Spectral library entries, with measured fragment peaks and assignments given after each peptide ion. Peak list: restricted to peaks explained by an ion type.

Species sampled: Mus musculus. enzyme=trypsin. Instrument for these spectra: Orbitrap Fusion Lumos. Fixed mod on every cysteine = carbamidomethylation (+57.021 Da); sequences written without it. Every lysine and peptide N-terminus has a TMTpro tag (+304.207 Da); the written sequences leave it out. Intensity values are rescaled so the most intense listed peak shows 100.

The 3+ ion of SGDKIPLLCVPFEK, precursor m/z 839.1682
1) 451.322 | 100 [y1]
2) 824.490 | 87 [y4]
3) 555.350 | 61 [b5++]
4) 120.081 | 55 [Imm-F]
5) 305.216 | 44 [intact tag]
6) 564.298 | 28 [b3]
7) 580.368 | 25 [y2]
8) 660.418 | 24 [b7++]
9) 717.463 | 19 [b8++ iso1]
10) 1109.689 | 15 [b5]
11) 996.608 | 14 [b4]
12) 716.958 | 13 [b8++]
13) 498.804 | 12 [b4++]
14) 727.433 | 10 [y3]
15) 603.879 | 9 [b6++]
16) 392.250 | 8 [b1]
Confidence: near certain

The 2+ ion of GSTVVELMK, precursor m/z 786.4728
1) 451.320 | 100 [y1]
2) 877.496 | 85 [b6]
3) 649.381 | 70 [b4]
4) 305.217 | 59 [intact tag]
5) 550.320 | 41 [b3]
6) 990.578 | 37 [b7]
7) 582.360 | 31 [y2]
8) 621.391 | 30 [a4]
9) 748.460 | 28 [b5]
10) 824.490 | 21 [y4]
11) 449.267 | 17 [b2]
Confidence: near certain

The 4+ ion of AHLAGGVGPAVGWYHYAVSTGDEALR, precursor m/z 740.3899
1) 513.311 | 100 [b2]
2) 110.072 | 89 [Imm-H]
3) 376.254 | 56 [b1]
4) 257.160 | 54 [b2++]
5) 1018.522 | 37 [y10]
6) 313.703 | 32 [b3++]
7) 1181.588 | 31 [y11]
8) 406.244 | 30 [b6++]
9) 136.076 | 26 [Imm-Y]
10) 848.423 | 22 [y8]
11) 488.287 | 22 [y4]
12) 377.731 | 21 [b5++]
13) 484.288 | 19 [b8++]
14) 485.317 | 19 [a2]
15) 1318.642 | 17 [y12]
16) 305.217 | 17 [intact tag]
17) 947.489 | 16 [y9]
18) 761.383 | 13 [y7]
19) 226.120 | 12 [int(GPA)]
20) 175.120 | 12 [y1]
21) 159.093 | 12 [Imm-W]
22) 169.098 | 10 [int(PA)]
23) 301.129 | 9 [int(YH)]
Confidence: near certain

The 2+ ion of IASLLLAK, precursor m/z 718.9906
1) 802.539 | 100 [b5]
2) 418.301 | 90 [b1]
3) 689.452 | 86 [b4]
4) 451.322 | 81 [y1]
5) 305.216 | 69 [intact tag]
6) 576.374 | 63 [b3]
7) 390.305 | 61 [a1]
8) 489.335 | 57 [b2]
9) 522.357 | 49 [y2]
10) 915.621 | 48 [b6]
11) 635.447 | 43 [y3]
12) 748.538 | 34 [y4]
13) 1019.679 | 29 [y7]
14) 671.441 | 24 [b4-H2O]
15) 661.463 | 20 [a4]
16) 986.660 | 20 [b7]
17) 505.338 | 12 [y2-NH3]
18) 861.624 | 12 [y5]
19) 385.248 | 10 [int(ASLL)]
20) 948.641 | 10 [y6]
21) 558.357 | 10 [b3-H2O]
Confidence: near certain